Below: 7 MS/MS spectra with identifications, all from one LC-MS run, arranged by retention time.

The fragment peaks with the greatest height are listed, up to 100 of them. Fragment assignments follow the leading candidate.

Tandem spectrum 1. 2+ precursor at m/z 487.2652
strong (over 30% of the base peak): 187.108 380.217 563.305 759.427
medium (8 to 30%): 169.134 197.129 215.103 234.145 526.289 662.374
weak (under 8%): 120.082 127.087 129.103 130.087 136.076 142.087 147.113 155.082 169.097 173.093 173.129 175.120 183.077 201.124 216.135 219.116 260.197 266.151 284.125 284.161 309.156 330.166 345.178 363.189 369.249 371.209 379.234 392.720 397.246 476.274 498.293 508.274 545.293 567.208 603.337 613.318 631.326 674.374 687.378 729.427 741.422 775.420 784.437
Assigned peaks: 129.103 = y1-H2O+, 130.087 = y1-NH3+, 147.113 = y1+, 169.134 = int VP-CO, 173.129 = int SL-CO, 187.108 = a2+, 197.129 = int VP, 201.124 = int SL, 215.103 = b2+, 216.135 = y2-H2O+, 234.145 = y2+, 284.161 = a3+, 330.166 = int SLE, 345.178 = y3-H2O+, 363.189 = y3+, 371.209 = y7-H2O++, 380.217 = y7++, 397.246 = int PVSL, 476.274 = y4+, 526.289 = int PVSLE, 545.293 = y5-H2O+, 563.305 = y5+, 613.318 = int PVSLES, 662.374 = y6+, 741.422 = y7-H2O+, 759.427 = y7+
Peptide: N(+0.98)VPVSLESK, probability 99%
Chemical formula: C42H72N10O16
Bond coverage: 7 of 8
Measured neutral mass: 972.516 Da
Order not shown by the fragments: N1-V2

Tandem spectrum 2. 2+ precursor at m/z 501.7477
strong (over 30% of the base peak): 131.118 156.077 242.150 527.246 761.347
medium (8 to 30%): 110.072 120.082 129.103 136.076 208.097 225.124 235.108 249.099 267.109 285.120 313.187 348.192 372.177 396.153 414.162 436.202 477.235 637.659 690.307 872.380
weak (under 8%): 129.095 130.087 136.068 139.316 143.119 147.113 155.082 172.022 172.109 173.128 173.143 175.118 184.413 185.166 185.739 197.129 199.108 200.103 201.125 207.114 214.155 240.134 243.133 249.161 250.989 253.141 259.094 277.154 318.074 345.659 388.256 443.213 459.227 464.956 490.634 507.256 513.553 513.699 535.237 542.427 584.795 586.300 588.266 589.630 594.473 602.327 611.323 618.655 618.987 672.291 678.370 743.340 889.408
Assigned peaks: 110.072 = imm H, 136.076 = imm Y, 156.077 = y1+, 172.109 = int QA-CO, 200.103 = int QA, 207.114 = int AY-CO, 214.155 = a2+, 225.124 = b2-NH3+, 235.108 = int AY, 242.150 = b2+, 243.133 = int LE, 249.161 = int YL-CO, 259.094 = int EE, 267.109 = y2-H2O+, 277.154 = int YL, 285.120 = y2+, 313.187 = b3+, 345.659 = y5++, 348.192 = int AYL, 372.177 = int LEE, 396.153 = y3-H2O+, 414.162 = y3+, 436.202 = y7-H2O++, 459.227 = b4-NH3+, 477.235 = int AYLE, 527.246 = y4+, 535.237 = int YLEE, 690.307 = y5+, 743.340 = y6-H2O+, 761.347 = y6+, 872.380 = y7-NH3+, 889.408 = y7+
Peptide: LQAYLEEH, probability 99%
Chemical formula: C45H67N11O15
Bond coverage: 7 of 7
Measured neutral mass: 1001.481 Da
Order not shown by the fragments: none

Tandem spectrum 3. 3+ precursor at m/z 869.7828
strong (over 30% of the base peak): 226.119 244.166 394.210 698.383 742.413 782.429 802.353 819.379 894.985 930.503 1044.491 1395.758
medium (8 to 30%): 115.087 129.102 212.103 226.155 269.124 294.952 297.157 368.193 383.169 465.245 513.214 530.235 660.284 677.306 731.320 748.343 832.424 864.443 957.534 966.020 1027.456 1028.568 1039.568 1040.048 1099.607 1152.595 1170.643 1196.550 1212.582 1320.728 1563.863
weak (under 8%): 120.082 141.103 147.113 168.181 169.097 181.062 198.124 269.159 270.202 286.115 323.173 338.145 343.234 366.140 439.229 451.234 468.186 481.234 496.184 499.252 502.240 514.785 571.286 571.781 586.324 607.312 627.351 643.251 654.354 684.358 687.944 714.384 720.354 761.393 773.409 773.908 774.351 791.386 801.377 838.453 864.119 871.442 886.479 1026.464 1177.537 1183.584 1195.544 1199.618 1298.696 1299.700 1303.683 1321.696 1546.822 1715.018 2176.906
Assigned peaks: 120.082 = imm F, 129.102 = y1-H2O+, 141.103 = int AP-CO, 147.113 = y1+, 169.097 = int AP, 198.124 = int PQ-CO, 212.103 = b2+, 226.119 = int PQ, 226.155 = y2-H2O+, 244.166 = y2+, 269.124 = b3+, 286.115 = int NGN, 297.157 = int APQ, 323.173 = int PQP, 343.234 = y3+, 366.140 = b4-NH3+, 368.193 = int AAPQ, 383.169 = b4+, 394.210 = int APQP, 439.229 = int PGAAAA, 465.245 = int PAPGAA, 499.252 = int PNSTV, 502.240 = a5+, 513.214 = b5-NH3+, 514.785 = y10++, 530.235 = b5+, 627.351 = y6-H2O+, 660.284 = b6-NH3+, 677.306 = b6+, 698.383 = y15++, 731.320 = b7-NH3+, 742.413 = y7+, 748.343 = b7+, 773.908 = y17-NH3++, 782.429 = y17++, 791.386 = a8+, 801.377 = b8-H2O+, 802.353 = b8-NH3+, 819.379 = b8+, 886.479 = y19-NH3++, 894.985 = y19++, 930.503 = y20++, 957.534 = y9+, 966.020 = y21++, 1027.456 = b10-NH3+, 1028.568 = y10+, 1044.491 = b10+, 1099.607 = y11+, 1170.643 = y12+, 1195.544 = b12-NH3+, 1212.582 = b12+, 1298.696 = y14+, 1299.700 = y14+ isotope, 1395.758 = y15+, 1546.822 = y17-NH3+, 1563.863 = y17+
Peptide: PNGNFFAAPQPAPGAAAASKPNSTVPK, probability 99%
Chemical formula: C117H179N33O35
Bond coverage: 18 of 26
Measured neutral mass: 2606.327 Da
Order not shown by the fragments: P1-N2, P9-Q10, P11-A12, G14-A15, S19-K20, P21-T24

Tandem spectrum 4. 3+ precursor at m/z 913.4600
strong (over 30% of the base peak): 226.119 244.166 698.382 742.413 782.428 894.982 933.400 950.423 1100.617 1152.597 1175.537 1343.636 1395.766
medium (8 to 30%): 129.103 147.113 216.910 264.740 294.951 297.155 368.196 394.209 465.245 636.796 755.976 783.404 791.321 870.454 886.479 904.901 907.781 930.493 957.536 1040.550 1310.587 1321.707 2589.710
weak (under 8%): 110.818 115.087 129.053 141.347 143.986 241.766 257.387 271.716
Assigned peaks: 129.103 = y1-H2O+, 147.113 = y1+, 226.119 = int PQ, 244.166 = y2+, 297.155 = int APQ, 368.196 = int AAPQ, 394.209 = int APQP, 465.245 = int PAPGAA, 698.382 = y15++, 742.413 = y7+, 782.428 = y17++, 791.321 = b7-NH3+, 886.479 = y19-NH3++, 894.982 = y19++, 907.781 = parent-NH3+++, 930.493 = y20++, 933.400 = b9-NH3+, 950.423 = b9+, 957.536 = y9+, 1175.537 = b11+, 1343.636 = b13+, 1395.766 = y15+
Peptide: MPNGNFFAAPQPAPGAAAASKPNSTVPK, probability 90%
Chemical formula: C122H188N34O36S
Bond coverage: 8 of 27
Measured neutral mass: 2737.358 Da
Order not shown by the fragments: M1-A8, P10-Q11, P12-A13, P14-A19, S20-K21, P22-V26

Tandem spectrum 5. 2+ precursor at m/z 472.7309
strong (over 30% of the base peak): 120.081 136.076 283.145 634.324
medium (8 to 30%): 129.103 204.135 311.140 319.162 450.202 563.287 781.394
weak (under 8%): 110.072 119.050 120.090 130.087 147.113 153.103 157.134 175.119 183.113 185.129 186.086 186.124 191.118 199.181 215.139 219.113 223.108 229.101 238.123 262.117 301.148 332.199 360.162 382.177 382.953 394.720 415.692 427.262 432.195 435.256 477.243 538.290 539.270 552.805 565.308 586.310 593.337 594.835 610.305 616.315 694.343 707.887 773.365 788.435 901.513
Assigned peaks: 120.081 = imm F, 129.103 = y1-H2O+, 130.087 = y1-NH3+, 136.076 = imm Y, 147.113 = y1+, 157.134 = int AL-CO, 185.129 = int AL, 186.124 = y2-H2O+, 191.118 = int FA-CO, 204.135 = y2+, 219.113 = int FA, 283.145 = a2+, 301.148 = y3-H2O+, 311.140 = b2+, 319.162 = y3+, 332.199 = int FAL, 360.162 = int LMD, 382.177 = b3+, 432.195 = y4-H2O+, 450.202 = y4+, 563.287 = y5+, 616.315 = y6-H2O+, 634.324 = y6+, 781.394 = y7+
Peptide: YFALMDGK, probability 99%
Chemical formula: C44H65N9O12S
Bond coverage: 7 of 7
Measured neutral mass: 943.447 Da
Order not shown by the fragments: none

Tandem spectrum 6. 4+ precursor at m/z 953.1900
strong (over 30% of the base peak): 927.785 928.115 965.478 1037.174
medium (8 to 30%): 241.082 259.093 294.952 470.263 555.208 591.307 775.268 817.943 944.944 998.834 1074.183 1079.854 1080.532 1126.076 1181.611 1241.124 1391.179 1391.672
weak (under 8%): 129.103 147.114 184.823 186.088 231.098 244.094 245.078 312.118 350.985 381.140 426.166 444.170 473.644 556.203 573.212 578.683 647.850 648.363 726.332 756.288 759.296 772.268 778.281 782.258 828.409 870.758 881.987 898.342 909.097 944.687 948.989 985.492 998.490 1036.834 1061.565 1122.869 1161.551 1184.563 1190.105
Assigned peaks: 129.103 = y1-H2O+, 147.114 = y1+, 186.088 = int AN, 231.098 = a2+, 241.082 = b2-H2O+, 244.094 = int NE, 245.078 = int ED, 259.093 = b2+, 312.118 = b3-H2O+, 426.166 = b4-H2O+, 444.170 = b4+, 470.263 = y4+, 555.208 = b5-H2O+, 573.212 = b5+, 591.307 = y10++, 647.850 = y11++, 898.342 = b8-H2O+, 927.785 = y24+++, 928.115 = y24+++ isotope, 965.478 = y25+++, 985.492 = y8+, 998.490 = y26+++, 1036.834 = y27+++, 1079.854 = y28+++, 1122.869 = y29+++, 1181.611 = y10+, 1184.563 = y31+++, 1190.105 = y20++, 1391.179 = y24++, 1391.672 = y24++ isotope
Peptide: EEANEEDVLGDETEEEETKPIELPVKEEEPPEK, probability 90%
Chemical formula: C161H253N37O69
Bond coverage: 13 of 32
Measured neutral mass: 3808.731 Da
Order not shown by the fragments: A3-N4, G10-T13, E14-E22, P24-V25, K26-E29, P30-E32

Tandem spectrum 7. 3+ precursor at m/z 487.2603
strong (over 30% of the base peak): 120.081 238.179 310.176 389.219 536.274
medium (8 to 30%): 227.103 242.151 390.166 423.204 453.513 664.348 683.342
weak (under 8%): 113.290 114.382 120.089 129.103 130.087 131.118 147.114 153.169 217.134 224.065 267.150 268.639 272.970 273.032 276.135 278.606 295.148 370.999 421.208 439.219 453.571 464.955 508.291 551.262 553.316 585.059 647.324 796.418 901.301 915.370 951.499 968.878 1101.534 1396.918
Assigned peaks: 120.081 = imm F, 129.103 = y1-H2O+, 130.087 = y1-NH3+, 147.114 = y1+, 227.103 = int PE, 242.151 = b2+, 268.639 = y4++, 276.135 = int QF, 310.176 = y2+, 389.219 = b3+, 390.166 = int PEY, 421.208 = y3-H2O+, 423.204 = int QFF, 439.219 = y3+, 536.274 = y4+, 551.262 = int QFFQ, 647.324 = b5-NH3+, 664.348 = b5+, 683.342 = y5+, 796.418 = y6+
Peptide: IQFFQIFPEYK, probability 99%
Chemical formula: C74H102N14O17
Bond coverage: 8 of 10
Measured neutral mass: 1458.759 Da
Order not shown by the fragments: I1-Q2, F4-Q5

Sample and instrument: Taxon: Homo sapiens. Ions fragmented via HCD.